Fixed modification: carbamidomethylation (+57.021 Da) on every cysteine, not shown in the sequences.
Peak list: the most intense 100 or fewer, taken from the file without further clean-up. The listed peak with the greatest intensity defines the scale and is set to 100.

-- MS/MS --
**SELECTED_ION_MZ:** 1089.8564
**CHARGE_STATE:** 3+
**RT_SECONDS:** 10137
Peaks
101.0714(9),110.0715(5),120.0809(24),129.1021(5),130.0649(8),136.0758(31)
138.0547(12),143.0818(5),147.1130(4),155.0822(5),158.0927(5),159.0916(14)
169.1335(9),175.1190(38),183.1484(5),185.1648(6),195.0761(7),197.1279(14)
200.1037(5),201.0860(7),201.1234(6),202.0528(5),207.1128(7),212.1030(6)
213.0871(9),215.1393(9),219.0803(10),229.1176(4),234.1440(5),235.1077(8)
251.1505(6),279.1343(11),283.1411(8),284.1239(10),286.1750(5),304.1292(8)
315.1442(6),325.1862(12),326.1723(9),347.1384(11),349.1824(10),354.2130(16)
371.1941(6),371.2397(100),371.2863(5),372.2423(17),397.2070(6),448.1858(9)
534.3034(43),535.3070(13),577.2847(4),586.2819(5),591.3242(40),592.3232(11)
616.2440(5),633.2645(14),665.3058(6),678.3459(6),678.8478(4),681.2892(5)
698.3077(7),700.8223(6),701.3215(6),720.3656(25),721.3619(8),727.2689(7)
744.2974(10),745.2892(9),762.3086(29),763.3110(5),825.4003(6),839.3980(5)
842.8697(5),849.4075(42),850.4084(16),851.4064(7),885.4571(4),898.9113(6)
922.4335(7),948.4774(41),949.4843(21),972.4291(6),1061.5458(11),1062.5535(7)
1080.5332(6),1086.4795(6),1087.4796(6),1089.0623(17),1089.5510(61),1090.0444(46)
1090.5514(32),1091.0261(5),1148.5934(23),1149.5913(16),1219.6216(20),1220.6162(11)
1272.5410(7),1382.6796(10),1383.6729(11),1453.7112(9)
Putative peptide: AM(+15.99)QTGQEPLNWGAAETLAYASLVEEGYPVR
ID confidence: very strong, 99%
Chemical formula: C144H219N37O48S | Theoretical neutral mass: 3266.5554 Da | Explained intensity: 63% | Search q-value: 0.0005
Explained peaks:
mz,ion
101.0714,immonium Q
136.0758,immonium Y
143.0818,int AA
155.0822,b2-CH4SO
158.0927,y1-NH3
159.0916,immonium W
169.1335,int PV-CO
175.1190,y1
197.1279,int PV
200.1037,int GAA
201.0860,int AE
201.1234,int SL
207.1128,int AY-CO
215.1393,int TL
219.0803,b2
229.1176,int VE
235.1077,int AY
283.1411,b3-CH4SO
286.1750,int TLA
315.1442,int WGA
325.1862,int PLN
347.1384,b3
354.2130,y3-NH3
371.2397,y3
372.2423,y3 isotope
448.1858,b4
534.3034,y4
535.3070,y4 isotope
591.3242,y5
592.3232,y5 isotope
616.2440,b6-NH3
633.2645,b6
698.3077,b7-CH4SO
720.3656,y6
744.2974,b7-H2O
745.2892,b7-NH3
762.3086,b7
763.3110,b7 isotope
849.4075,y7
850.4084,y7 isotope
851.4064,y7 2nd isotope
948.4774,y8
949.4843,y8 isotope
1086.4795,b10
1087.4796,b10 isotope
1148.5934,y10
1149.5913,y10 isotope
1219.6216,y11
1220.6162,y11 isotope
1382.6796,y12
1383.6729,y12 isotope

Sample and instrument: The digesting enzyme was trypsin. Spectra were recorded on Q Exactive using HCD fragmentation.